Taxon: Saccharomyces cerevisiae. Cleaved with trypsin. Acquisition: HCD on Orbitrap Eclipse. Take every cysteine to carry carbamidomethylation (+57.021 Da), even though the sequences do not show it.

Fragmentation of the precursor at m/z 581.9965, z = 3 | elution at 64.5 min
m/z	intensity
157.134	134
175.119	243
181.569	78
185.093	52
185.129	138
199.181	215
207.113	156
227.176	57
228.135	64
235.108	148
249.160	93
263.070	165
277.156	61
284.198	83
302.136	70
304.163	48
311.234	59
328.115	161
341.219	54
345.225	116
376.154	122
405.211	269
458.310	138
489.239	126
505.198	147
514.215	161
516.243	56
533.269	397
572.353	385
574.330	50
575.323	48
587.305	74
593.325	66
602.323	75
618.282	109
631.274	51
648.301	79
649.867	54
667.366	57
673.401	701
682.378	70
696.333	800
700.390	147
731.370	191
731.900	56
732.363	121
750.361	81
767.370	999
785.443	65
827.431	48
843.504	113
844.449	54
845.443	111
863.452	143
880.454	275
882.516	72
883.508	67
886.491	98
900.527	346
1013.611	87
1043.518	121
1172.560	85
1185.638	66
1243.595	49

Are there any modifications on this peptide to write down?
Yes, the following: oxidation on M4, acetylation on K9 and acetylation on K13.

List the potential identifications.
LIDM[+15.9949]LEIGK[+42.0106]TNLK[+42.0106]R
Assignment confidence: 90%

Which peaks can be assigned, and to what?
- 673.401: y5
- 572.353: y4
- 900.527: y7
- 175.119: y1
- 199.181: a2
- 731.370: b6
- 505.198: int(DM[+15.9949]LE)
- 458.310: y3
- 489.239: b4
- 376.154: int(IDM[+15.9949])
- 345.225: y2
- 843.504: y6
- 1013.611: y8
- 602.323: b5
- 882.516: y7-H2O
- 883.508: y7-NH3
- 667.366: b6-CH4SO
- 227.176: b2
- 844.449: b7
- 341.219: int(IGK[+42.0106])
- 574.330: a5

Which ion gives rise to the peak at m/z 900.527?
Peak at m/z 900.527, assigned y7: the last 7 residues (GKTNLKR), charge 1+.

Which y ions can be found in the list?
y1, y2, y3, y4, y5, y6, y7 and y8.

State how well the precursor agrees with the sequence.
The deviation from the calculated m/z of 581.9940 is +4.4 ppm.